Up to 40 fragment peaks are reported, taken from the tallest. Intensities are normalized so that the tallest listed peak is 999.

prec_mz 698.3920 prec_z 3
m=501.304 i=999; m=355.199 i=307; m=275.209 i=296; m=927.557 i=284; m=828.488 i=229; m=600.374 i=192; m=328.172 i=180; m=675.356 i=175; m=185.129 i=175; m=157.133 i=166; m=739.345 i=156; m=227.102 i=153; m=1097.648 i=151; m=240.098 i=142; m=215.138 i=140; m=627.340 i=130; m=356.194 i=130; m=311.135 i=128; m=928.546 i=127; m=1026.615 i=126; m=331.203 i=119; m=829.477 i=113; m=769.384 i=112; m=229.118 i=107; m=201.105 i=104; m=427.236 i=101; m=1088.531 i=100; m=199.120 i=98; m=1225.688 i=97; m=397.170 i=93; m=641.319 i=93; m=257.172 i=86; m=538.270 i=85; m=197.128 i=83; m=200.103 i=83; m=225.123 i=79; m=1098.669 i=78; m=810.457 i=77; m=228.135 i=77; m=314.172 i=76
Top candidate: LAEQAQQVQAVVEVVPEKK - 0.99
Modified residues: none; Chemical formula: C92H157N25O30; Calculated monoisotopic mass: 2092.1528 Da; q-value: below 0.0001; Source protein: Translation initiation factor IF-2 (infB, Q97S57); Organism: Streptococcus pneumoniae
Identified fragments:
- a2, 157.133
- b2, 185.129
- internal VP, 197.128
- internal QA, 200.103
- internal PE, 227.102
- internal QV, 228.135
- internal VE, 229.118
- y2, 275.209
- b3, 314.172
- internal PEK, 355.199
- internal QQV, 356.194
- y4, 501.304
- y5, 600.374
- b6, 641.319
- b7, 769.384
- y7, 828.488
- y8, 927.557
- y9, 1026.615
- y10, 1097.648

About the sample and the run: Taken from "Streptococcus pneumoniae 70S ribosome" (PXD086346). Derived from Streptococcus pneumoniae TIGR4. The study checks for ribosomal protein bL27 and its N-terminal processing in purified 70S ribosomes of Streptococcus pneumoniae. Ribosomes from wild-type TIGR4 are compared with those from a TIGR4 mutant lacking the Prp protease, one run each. Conditions of this sample: strain: TIGR4; material: purified 70S ribosome; extract: in-gel trypsin digest, three gel slices. For digestion, trypsin was used. Data acquired on Q Exactive HF.